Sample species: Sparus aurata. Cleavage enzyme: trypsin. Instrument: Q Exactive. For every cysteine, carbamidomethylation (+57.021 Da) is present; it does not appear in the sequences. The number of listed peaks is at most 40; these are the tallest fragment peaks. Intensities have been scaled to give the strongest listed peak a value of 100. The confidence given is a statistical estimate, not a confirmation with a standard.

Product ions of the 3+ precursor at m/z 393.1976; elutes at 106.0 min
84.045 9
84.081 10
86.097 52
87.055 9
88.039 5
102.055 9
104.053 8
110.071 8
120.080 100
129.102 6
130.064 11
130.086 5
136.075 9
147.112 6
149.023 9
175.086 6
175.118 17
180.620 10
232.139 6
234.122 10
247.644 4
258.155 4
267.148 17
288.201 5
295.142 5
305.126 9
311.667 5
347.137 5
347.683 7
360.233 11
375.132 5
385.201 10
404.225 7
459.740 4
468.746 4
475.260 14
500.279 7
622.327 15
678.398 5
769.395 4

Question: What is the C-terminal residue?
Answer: Lysine, symbol K.

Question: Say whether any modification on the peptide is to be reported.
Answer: The answer is no.

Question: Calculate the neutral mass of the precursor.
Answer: 1176.571 Da, the result of (m/z minus 1.00728) times 3.

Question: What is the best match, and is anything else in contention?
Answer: NFFFFDGRK (0.99)

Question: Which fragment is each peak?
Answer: 84.081 = imm. K-17; 87.055 = a1; 88.039 = imm. D; 120.080 = imm. F; 129.102 = y1-18; 130.086 = y1-17; 147.112 = y1; 180.620 = y3^2; 234.122 = a2; 267.148 = int. FF-28; 295.142 = int. FF; 311.667 = y5^2; 360.233 = y3; 385.201 = y6^2; 475.260 = y4; 622.327 = y5; 769.395 = y6

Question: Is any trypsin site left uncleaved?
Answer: The enzyme failed to cut after R8, giving a count of 1.